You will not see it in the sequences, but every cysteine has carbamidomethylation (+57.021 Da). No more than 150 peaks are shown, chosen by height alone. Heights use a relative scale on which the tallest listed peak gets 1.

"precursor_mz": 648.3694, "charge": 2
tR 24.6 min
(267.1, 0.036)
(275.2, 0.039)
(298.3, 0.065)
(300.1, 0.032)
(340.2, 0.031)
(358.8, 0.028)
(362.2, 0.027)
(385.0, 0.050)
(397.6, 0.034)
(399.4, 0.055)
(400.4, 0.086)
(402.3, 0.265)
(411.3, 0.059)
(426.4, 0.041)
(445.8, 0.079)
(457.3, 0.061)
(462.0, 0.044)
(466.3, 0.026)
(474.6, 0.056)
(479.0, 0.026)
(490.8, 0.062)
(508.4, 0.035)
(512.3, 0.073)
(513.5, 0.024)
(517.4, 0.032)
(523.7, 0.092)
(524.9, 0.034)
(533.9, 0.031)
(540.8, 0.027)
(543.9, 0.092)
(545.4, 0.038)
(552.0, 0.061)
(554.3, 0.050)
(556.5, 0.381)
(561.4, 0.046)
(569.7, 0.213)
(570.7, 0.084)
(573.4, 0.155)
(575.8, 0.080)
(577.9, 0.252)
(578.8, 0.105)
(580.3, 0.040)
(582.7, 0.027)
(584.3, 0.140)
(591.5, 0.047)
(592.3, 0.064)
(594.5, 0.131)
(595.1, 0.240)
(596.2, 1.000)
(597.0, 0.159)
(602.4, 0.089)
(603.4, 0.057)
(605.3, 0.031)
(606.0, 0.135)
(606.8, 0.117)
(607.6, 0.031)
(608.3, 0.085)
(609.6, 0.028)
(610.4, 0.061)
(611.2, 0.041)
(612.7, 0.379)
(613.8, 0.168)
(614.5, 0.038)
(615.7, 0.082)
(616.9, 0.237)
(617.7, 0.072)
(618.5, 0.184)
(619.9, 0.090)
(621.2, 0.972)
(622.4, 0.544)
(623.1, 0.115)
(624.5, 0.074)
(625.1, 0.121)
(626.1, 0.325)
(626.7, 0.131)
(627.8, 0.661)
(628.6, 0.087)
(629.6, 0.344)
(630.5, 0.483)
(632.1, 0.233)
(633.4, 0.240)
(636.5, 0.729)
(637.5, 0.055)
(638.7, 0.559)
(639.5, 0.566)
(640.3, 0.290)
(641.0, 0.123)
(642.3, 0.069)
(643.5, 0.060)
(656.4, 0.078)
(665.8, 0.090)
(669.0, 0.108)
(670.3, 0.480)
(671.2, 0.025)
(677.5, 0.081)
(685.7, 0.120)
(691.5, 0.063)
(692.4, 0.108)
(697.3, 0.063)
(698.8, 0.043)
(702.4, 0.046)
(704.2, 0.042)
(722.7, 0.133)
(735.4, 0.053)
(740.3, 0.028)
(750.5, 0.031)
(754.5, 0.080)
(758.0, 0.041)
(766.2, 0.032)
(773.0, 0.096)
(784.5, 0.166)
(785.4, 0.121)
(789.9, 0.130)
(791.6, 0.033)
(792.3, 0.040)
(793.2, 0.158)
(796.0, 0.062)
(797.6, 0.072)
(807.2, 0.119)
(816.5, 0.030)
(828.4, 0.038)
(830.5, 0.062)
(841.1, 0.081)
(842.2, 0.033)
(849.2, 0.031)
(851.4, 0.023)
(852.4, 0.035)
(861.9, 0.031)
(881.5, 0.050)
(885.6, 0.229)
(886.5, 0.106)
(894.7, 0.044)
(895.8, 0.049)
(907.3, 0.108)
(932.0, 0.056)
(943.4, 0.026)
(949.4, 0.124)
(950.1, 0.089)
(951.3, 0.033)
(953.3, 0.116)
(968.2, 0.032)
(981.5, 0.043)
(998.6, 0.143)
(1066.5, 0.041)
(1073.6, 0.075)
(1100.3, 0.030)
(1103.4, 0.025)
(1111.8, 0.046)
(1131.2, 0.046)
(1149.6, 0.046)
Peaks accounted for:
402.3	y(4)
573.4	y(6) +GN
670.3	y(7) +P
784.5	y(8) +N
885.6	y(9) +T
998.6	y(10) +I
1111.8	y(11) +L
556.5	y(11)++
298.3	b(3) +AIL
411.3	b(4) +I
894.7	b(9)
639.5	precursor-H2O++
671.2	y(7) 13C
886.5	y(9) 13C
Possible peptides:
  AILITNPGNPTGK 99%
Mods: none
Formula: C57H98N16O18
Calculated monoisotopic mass: 1294.7245 Da
Precursor error: -0.2 ppm
Matched intensity: 15%
Bonds covered: 7 of 12
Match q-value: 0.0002
Measured neutral mass: 1294.724 Da

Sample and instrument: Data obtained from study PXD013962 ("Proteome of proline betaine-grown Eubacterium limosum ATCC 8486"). Biological source: Eubacterium limosum. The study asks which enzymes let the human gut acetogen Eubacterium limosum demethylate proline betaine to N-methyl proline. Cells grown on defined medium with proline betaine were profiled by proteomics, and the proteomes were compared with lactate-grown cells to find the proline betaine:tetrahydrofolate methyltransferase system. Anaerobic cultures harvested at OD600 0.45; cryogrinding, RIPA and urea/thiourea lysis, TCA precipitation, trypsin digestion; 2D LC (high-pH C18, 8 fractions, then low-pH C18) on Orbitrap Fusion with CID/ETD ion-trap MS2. Sample conditions: strain: ATCC 8486; material: cells; medium: defined medium with 50 mM proline betaine; treatment: growth substrate proline betaine. Protein cleavage by trypsin. Instrument for these spectra: Orbitrap Fusion. Fragment m/z values are accurate only to about 0.5.